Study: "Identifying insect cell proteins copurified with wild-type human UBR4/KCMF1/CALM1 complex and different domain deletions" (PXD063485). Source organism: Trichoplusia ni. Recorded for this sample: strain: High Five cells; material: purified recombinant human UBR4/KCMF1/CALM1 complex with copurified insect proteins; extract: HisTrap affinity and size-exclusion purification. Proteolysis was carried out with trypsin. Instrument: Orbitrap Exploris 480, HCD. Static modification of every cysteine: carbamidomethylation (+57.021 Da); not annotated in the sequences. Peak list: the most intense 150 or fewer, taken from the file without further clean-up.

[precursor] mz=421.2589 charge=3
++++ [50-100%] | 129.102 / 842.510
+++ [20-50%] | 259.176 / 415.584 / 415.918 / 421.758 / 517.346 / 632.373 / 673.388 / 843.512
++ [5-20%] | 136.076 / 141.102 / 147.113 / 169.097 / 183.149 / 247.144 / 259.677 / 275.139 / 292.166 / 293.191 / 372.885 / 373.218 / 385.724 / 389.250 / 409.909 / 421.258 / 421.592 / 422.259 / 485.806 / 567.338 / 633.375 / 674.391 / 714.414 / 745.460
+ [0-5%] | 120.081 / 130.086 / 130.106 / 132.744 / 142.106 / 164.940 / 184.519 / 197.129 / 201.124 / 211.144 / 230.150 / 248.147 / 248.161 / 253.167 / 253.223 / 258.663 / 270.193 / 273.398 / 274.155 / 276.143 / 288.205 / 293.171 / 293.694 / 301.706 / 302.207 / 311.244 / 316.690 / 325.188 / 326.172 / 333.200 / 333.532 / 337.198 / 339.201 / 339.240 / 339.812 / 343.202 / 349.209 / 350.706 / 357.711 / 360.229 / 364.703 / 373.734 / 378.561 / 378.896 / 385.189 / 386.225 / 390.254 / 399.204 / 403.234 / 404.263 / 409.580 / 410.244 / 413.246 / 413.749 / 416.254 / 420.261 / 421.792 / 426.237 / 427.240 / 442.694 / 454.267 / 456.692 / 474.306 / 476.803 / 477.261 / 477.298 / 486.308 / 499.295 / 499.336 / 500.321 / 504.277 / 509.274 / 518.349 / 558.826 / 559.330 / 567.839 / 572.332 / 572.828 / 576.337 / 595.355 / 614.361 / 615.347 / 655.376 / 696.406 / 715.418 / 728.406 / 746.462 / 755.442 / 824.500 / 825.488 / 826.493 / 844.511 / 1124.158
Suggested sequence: KYKPLDLRTK - high, 99%
Chemical formula: C58H100N16O15; Mass error: -0.4 ppm; Intensity explained: 65%; Observed mass: 1260.755 Da; Order not shown by the fragments: none
Fragment ions: 129.102 y1-H2O, 130.086 y1-NH3, 130.106 y1-H2O M+1, 136.076 immonium Y, 147.113 y1, 183.149 internal-PL-CO, 211.144 internal-PL, 230.150 y2-H2O, 248.161 y2, 259.176 y4 2+, 259.677 y4 2+ M+1, 270.193 internal-LR, 274.155 b2-H2O, 275.139 b2-NH3, 276.143 b2-NH3 M+1, 292.166 b2, 293.171 b2 M+1, 316.690 y5 2+, 326.172 internal-PLD, 339.240 internal-KPL, 364.703 b6-NH3 2+, 378.561 y9 3+, 378.896 y9 3+ M+1, 403.234 b3-NH3, 404.263 y3, 413.246 y7-NH3 2+, 413.749 y7-NH3 2+ M+1, 415.584 precursor-NH3 3+, 415.918 precursor-NH3 3+ M+1, 416.254 precursor-NH3 3+ M+2, 421.258 precursor 3+, 421.592 precursor 3+ M+1, 454.267 internal-KPLD, 476.803 y8-H2O 2+, 477.298 y8-NH3 2+, 485.806 y8 2+, 486.308 y8 2+ M+1, 499.336 y4-H2O, 500.321 y4-NH3, 517.346 y4, 518.349 y4 M+1, 558.826 y9-NH3 2+, 559.330 y9-NH3 2+ M+1, 567.338 y9 2+, 567.839 y9 2+ M+1, 595.355 internal-PLDLR, 614.361 y5-H2O, 615.347 y5-NH3, 632.373 y5, 633.375 y5 M+1, 696.406 internal-PLDLRT, 745.460 y6, 746.462 y6 M+1, 824.500 y7-H2O, 825.488 y7-NH3, 826.493 y7-NH3 M+1, 842.510 y7, 843.512 y7 M+1, 844.511 y7 M+2